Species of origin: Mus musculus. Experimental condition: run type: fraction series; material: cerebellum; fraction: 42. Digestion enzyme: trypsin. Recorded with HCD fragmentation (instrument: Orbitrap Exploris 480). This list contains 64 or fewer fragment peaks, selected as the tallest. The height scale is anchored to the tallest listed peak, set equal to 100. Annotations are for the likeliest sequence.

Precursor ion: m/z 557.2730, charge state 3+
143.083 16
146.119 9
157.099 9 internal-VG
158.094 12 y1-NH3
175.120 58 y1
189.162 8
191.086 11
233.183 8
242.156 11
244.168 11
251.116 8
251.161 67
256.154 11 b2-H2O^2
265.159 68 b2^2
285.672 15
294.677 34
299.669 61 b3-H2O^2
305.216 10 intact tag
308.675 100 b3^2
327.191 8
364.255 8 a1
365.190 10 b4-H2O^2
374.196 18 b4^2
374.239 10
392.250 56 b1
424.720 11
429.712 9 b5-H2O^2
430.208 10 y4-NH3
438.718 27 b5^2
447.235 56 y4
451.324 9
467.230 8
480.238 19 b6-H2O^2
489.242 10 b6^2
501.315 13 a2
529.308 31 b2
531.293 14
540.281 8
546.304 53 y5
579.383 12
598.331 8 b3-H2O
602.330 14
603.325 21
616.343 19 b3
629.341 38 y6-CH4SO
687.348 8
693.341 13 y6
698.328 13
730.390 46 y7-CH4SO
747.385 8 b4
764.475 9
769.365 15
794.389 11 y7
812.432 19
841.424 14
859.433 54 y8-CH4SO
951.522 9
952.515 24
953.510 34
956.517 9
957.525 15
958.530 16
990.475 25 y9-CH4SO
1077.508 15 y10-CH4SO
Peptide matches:
1. (+304.21)-SHSMETM(+15.99)VGSQR: 99%
Modified residues: a TMTpro tag on the N-terminus and oxidation on M7
Chemical formula: C60[13C]7H113N19[15N]2O24S2
Mass error: +5.2 ppm
Share of listed intensity explained: 64%
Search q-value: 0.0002
Source protein: Rap1 GTPase-activating protein 2 (Rap1gap2, Q5SVL6)
Taxon: Mus musculus
Precursor neutral mass: 1668.797 Da
Residues whose order the peaks leave open: G9-Q11